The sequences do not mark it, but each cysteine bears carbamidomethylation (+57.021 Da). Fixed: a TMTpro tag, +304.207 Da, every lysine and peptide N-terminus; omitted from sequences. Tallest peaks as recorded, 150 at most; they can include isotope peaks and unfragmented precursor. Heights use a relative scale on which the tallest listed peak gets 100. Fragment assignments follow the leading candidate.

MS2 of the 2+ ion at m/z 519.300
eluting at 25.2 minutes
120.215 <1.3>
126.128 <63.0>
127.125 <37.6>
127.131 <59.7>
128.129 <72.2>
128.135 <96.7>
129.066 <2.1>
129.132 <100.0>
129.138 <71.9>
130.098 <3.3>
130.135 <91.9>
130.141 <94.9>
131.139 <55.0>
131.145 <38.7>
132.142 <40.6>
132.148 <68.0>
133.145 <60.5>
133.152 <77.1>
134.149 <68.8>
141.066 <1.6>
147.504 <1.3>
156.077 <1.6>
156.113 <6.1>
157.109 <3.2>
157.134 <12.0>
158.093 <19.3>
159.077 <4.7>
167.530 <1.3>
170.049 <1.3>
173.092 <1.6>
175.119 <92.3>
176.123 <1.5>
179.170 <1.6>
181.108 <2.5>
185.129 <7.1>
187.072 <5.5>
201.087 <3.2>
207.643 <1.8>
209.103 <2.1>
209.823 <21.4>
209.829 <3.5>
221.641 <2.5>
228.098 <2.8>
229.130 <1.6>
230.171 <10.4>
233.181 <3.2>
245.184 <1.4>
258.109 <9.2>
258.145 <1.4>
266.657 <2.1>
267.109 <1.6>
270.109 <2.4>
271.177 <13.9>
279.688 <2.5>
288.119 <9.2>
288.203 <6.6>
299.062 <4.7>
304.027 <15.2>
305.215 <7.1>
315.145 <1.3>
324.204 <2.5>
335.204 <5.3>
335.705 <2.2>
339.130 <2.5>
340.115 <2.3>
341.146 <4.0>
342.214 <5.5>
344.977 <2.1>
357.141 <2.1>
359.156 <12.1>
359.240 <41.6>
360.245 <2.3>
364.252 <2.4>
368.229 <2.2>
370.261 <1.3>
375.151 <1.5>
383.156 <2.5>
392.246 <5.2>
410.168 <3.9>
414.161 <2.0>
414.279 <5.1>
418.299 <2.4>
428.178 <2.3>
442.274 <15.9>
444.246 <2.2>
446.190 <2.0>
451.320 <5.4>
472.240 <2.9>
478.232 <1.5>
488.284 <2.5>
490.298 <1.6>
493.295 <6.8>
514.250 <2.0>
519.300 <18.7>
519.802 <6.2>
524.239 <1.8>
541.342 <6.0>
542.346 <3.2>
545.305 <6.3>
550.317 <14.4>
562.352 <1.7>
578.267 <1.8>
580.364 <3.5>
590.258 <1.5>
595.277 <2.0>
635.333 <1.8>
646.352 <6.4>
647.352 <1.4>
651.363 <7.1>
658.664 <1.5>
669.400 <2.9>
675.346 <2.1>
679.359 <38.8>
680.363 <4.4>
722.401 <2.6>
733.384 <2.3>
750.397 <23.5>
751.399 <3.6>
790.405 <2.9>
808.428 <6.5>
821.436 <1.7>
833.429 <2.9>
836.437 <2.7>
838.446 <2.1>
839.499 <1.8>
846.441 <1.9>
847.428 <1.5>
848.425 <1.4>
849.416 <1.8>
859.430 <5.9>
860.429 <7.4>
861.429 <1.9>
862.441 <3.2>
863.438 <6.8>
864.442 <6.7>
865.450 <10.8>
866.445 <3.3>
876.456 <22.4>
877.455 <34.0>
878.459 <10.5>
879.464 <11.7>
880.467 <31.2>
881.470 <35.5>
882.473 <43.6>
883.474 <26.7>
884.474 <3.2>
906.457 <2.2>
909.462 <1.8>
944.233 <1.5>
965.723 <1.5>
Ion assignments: reporter ion 126.128; reporter ion 127.125; reporter ion 127.131; reporter ion 128.129; reporter ion 128.135; reporter ion 129.132; reporter ion 129.138; reporter ion 130.135; reporter ion 130.141; reporter ion 131.139; reporter ion 131.145; reporter ion 132.142; reporter ion 132.148; reporter ion 133.145; reporter ion 133.152; reporter ion 134.149; y1-H2O 157.109; y1-NH3 158.093; y1 175.119; y1 M+1 176.123; internal-GEA 258.109; internal-TGE-H2O 270.109; y2-NH3 271.177; internal-TGE 288.119; y2 288.203; tag ion 305.215; y3-NH3 342.214; internal-TGEA 359.156; y3 359.240; y3 M+1 360.245; a1 364.252; b1 392.246; y4 488.284; b2 493.295; parent 2+ 519.300; parent 2+ M+1 519.802; y5 545.305; b3 550.317; y6 646.352; y6 M+1 647.352; a4 651.363; b4 679.359; b4 M+1 680.363; a5 722.401; b5 750.397; b5 M+1 751.399
Possible sequences:
#1 STGEAIR (0.99)
Mods: only the fixed ones
Theoretical neutral mass: 1036.5838 Da
Explained intensity: 73%
Cleavages seen: 6 of 6
Precursor neutral mass: 1036.585 Da
Order taken from the database: none

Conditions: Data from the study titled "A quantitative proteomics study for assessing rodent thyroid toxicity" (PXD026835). Taxonomy: Rattus norvegicus. Experimental condition: strain: Wistar (RjHan:WI), male; material: liver; fraction: 1. Digested with trypsin. MS2 spectra: HCD, acquired on Q Exactive HF.